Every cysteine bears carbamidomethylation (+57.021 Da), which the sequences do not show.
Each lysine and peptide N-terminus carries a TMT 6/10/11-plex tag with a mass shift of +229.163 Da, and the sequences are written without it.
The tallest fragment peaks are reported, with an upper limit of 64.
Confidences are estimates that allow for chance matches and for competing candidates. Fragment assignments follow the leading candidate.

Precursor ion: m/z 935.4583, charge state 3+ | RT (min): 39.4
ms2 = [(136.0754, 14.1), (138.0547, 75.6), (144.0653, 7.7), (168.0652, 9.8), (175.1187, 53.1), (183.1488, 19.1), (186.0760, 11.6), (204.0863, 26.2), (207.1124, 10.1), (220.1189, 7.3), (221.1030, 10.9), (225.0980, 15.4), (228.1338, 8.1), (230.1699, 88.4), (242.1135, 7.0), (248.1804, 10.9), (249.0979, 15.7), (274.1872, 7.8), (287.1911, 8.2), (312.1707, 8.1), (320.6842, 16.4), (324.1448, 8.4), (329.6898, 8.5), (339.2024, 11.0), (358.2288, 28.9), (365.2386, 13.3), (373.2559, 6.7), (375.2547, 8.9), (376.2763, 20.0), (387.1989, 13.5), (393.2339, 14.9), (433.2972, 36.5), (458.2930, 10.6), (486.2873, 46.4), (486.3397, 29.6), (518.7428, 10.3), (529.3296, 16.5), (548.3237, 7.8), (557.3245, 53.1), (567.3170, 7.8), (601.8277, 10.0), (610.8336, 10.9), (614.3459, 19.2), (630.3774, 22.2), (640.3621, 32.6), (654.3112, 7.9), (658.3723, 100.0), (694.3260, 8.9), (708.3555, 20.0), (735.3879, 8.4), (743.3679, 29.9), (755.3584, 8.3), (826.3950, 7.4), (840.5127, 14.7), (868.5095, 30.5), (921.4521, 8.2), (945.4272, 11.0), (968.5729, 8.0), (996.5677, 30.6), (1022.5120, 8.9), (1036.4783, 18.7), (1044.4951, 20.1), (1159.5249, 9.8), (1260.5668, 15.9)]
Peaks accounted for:
175.1187  y1
230.1699  cleaved tag
287.1911  b1
339.2024  int. PIQ
358.2288  b2
387.1989  y3-CH4SO
458.2930  a3
486.2873  b3
529.3296  a4
557.3245  b4
567.3170  b9++
601.8277  b10-H2O++
610.8336  b10++
630.3774  a5
640.3621  b5-H2O
658.3723  b5
743.3679  y6-CH4SO
840.5127  a7
868.5095  b7
945.4272  y8-CH4SO
968.5729  a8
996.5677  b8
1044.4951  y9-CH4SO
1159.5249  y10-CH4SO
1260.5668  y11-CH4SO
What it could be:
1. GAQATPIQHSFLTDVSDVQEM[+15.9949]ER: 90%
Modifications: oxidation on M21; Calculated monoisotopic mass: 2803.3650 Da; Cleavages seen: 10 of 22; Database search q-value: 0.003; Measured neutral mass: 2803.353 Da; Order not fixed by the main ion series: P6-I7, F11-E22

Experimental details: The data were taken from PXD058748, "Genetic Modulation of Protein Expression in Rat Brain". The material is from Rattus norvegicus. Recorded for this sample: material: whole brain. Proteins were cut into peptides with trypsin. For these measurements the instrument was Orbitrap Fusion and fragmentation was done by HCD.